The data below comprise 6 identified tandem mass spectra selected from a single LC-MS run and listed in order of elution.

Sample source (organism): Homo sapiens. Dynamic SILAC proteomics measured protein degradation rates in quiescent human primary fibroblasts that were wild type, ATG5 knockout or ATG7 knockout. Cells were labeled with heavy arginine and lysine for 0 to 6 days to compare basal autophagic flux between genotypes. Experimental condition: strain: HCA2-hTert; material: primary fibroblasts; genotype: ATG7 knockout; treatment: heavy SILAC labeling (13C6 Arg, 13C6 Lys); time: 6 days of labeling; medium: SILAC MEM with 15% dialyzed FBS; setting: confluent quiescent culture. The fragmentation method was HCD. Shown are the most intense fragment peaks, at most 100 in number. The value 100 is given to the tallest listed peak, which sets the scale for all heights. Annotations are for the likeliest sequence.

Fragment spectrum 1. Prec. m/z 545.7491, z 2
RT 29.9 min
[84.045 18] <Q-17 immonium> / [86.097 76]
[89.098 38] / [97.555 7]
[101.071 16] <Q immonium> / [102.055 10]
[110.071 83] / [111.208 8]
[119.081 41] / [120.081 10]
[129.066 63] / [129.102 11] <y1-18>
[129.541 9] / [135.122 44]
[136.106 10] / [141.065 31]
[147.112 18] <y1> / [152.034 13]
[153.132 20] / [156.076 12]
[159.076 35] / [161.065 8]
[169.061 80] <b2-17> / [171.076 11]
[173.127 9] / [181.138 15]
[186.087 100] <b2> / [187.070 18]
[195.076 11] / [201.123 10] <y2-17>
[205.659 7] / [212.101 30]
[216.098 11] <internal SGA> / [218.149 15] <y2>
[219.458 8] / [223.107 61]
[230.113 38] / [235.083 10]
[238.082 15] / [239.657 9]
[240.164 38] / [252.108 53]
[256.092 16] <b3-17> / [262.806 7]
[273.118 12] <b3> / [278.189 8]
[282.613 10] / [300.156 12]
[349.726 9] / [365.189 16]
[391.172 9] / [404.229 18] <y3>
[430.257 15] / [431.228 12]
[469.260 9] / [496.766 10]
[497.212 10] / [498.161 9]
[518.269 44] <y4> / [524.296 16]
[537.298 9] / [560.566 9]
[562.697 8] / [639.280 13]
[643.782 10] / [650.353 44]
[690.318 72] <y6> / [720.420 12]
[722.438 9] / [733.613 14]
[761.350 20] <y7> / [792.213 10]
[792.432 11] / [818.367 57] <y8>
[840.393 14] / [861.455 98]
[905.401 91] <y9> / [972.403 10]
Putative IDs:
#1 GQSGAGN(deam)NWAK	good
#2 GQSGAGNN(deam)WAK	speculative
Formula: C45H67N15O17
Intensity explained: 32%
Precursor neutral mass: 1089.484 Da

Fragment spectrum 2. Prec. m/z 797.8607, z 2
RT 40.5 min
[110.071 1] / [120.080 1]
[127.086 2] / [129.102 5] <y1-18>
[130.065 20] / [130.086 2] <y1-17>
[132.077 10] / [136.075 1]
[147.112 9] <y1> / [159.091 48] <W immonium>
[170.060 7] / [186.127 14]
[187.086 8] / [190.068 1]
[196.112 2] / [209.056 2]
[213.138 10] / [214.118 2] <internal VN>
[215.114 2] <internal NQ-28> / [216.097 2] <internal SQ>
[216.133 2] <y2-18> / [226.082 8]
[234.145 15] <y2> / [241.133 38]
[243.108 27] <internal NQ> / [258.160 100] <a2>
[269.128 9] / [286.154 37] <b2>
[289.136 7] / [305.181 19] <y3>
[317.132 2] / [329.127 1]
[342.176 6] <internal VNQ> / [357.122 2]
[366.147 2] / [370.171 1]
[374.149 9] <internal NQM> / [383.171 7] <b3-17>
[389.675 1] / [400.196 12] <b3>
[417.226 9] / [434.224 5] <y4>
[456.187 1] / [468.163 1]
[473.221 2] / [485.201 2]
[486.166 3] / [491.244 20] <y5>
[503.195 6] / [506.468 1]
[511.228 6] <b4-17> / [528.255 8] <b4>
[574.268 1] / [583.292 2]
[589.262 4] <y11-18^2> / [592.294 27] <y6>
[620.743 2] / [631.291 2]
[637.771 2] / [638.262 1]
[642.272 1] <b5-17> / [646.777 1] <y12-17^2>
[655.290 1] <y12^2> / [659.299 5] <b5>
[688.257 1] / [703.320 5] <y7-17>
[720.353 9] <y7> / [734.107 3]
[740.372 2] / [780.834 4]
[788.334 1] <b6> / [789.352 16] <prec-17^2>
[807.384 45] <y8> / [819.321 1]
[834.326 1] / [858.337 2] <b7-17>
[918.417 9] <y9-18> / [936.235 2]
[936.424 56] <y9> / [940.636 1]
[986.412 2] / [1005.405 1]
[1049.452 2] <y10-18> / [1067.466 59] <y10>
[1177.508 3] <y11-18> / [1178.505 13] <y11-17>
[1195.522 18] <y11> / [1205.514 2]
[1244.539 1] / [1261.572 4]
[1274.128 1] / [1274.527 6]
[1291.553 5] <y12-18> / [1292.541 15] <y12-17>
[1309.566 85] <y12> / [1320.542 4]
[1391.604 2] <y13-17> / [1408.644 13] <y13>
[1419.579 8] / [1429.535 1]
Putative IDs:
#1 WVNQMESQTGEASK	firm
Formula: C66H103N19O25S
Intensity explained: 76%
Source protein: Ras GTPase-activating-like protein IQGAP1 (IQGAP1, P46940)
Precursor neutral mass: 1593.707 Da

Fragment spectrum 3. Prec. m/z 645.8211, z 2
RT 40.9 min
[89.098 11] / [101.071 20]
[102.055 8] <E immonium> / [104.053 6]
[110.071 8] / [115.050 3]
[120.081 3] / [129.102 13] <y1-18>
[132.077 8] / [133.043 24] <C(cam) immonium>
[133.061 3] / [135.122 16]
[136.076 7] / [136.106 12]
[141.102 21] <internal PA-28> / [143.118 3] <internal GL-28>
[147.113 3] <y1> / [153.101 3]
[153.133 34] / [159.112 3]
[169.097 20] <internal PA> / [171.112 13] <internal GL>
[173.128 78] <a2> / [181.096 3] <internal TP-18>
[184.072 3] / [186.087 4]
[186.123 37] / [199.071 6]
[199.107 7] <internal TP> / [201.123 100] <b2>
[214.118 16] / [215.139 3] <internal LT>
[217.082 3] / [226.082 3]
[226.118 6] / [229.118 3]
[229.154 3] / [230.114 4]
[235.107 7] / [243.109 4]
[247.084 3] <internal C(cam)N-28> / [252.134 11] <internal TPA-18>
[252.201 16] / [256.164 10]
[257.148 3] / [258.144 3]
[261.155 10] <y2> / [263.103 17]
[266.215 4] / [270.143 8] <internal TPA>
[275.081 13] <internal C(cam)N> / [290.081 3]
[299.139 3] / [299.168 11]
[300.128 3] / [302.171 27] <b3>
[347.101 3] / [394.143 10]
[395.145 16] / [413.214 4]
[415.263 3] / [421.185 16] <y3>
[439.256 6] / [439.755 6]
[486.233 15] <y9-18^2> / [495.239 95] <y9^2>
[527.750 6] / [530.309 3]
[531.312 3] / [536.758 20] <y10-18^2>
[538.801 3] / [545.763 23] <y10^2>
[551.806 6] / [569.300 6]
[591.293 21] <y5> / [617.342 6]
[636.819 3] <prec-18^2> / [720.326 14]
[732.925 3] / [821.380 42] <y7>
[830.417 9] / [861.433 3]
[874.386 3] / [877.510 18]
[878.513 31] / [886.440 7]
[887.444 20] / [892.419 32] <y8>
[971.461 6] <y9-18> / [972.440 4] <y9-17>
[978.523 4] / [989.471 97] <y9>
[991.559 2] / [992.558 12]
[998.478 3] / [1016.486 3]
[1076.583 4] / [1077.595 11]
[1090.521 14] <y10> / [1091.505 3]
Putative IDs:
#1 SLTPATEGLC(cam)NK	firm
Formula: C53H91N15O20S
Intensity explained: 58%
Source protein: Glyoxylate reductase/hydroxypyruvate reductase (GRHPR, Q9UBQ7)
Precursor neutral mass: 1289.628 Da

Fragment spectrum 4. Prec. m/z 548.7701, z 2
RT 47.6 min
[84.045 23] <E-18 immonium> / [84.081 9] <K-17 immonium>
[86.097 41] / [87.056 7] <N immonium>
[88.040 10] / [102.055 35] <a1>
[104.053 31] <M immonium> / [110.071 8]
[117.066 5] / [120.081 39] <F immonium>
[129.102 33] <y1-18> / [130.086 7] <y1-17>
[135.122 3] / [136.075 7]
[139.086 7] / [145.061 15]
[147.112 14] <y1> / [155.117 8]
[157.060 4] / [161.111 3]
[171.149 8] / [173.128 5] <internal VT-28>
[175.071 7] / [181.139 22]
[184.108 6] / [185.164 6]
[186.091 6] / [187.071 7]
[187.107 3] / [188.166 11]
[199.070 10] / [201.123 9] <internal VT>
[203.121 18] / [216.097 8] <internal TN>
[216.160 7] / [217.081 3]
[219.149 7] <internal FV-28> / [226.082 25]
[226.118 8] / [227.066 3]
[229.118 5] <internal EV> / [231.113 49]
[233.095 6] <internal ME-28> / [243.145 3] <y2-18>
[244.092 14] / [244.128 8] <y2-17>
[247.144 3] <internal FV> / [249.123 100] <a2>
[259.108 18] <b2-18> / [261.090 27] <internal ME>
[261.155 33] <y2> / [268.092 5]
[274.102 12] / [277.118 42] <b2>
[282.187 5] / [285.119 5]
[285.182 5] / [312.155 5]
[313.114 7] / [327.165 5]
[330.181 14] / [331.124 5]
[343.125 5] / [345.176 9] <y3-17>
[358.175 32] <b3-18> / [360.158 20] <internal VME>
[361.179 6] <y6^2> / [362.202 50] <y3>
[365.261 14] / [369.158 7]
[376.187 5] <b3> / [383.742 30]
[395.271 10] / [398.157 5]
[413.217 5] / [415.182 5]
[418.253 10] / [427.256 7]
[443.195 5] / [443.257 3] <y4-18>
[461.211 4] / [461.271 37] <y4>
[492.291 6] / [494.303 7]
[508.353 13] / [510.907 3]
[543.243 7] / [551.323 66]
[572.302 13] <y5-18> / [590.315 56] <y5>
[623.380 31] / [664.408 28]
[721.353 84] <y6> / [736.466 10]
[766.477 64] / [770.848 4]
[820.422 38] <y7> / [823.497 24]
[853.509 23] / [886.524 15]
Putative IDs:
#1 EFVMEVTNK	firm
Formula: C48H77N11O16S
Intensity explained: 51%
Source protein: UTP--glucose-1-phosphate uridylyltransferase (UGP2, Q16851)
Precursor neutral mass: 1095.526 Da

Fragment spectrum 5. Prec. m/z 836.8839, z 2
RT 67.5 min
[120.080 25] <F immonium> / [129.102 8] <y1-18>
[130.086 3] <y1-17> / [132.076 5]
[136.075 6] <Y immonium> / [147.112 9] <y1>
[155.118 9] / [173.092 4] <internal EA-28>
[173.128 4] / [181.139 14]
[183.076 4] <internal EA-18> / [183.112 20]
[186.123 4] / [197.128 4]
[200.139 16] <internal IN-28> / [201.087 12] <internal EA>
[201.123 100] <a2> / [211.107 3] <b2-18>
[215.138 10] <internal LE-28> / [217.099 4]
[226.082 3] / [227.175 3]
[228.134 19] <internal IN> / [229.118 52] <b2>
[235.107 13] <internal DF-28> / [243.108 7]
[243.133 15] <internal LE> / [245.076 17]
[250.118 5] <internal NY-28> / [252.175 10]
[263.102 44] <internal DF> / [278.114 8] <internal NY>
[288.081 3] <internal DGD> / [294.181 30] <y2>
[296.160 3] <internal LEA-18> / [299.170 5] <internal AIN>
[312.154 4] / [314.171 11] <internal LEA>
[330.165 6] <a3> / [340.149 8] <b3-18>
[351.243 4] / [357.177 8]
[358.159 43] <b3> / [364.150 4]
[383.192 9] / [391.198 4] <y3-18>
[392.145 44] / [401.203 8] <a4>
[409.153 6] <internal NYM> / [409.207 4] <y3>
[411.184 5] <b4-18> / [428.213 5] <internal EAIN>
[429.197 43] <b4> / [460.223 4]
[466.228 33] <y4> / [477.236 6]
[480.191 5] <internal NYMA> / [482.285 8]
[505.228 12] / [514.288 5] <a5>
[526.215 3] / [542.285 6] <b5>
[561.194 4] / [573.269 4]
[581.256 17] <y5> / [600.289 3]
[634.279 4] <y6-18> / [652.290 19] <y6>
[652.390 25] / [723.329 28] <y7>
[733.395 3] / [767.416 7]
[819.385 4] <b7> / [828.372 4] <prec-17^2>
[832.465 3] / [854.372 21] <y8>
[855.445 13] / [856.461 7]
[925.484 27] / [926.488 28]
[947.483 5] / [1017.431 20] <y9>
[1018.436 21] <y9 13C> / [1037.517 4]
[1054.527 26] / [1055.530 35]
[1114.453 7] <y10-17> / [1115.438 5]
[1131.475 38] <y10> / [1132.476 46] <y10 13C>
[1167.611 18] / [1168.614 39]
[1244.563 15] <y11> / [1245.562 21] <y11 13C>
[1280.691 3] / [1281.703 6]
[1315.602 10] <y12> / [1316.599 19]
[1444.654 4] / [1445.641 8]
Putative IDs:
#1 N(deam)LEAINYMAADGDFK	good
Formula: C73H109N17O26S
Intensity explained: 63%
Source protein: Galectin-1 (LGALS1, P09382)
Precursor neutral mass: 1671.753 Da

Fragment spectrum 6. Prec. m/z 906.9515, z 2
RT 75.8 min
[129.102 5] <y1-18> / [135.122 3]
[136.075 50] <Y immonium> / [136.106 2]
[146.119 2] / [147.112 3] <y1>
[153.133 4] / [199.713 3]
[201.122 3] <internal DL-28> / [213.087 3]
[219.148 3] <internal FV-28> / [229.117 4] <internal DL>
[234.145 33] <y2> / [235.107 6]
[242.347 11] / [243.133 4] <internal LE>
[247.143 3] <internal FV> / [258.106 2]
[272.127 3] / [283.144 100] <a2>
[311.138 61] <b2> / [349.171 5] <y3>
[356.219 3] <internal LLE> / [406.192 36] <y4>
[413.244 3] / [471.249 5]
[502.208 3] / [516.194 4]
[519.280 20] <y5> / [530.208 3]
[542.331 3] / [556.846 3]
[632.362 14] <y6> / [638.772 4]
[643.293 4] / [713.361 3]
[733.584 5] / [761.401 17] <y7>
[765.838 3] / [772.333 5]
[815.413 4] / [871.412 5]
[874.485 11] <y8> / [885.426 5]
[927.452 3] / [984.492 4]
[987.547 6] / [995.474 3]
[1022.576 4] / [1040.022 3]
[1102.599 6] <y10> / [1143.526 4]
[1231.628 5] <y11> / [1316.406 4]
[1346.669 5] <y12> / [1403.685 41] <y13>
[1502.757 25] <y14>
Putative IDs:
#1 YFVGDEDLLEIIGN(deam)SK	firm
Formula: C82H125N17O29
Intensity explained: 78%
Source protein: Cytoplasmic dynein 1 heavy chain 1 (DYNC1H1, Q14204)
Precursor neutral mass: 1811.888 Da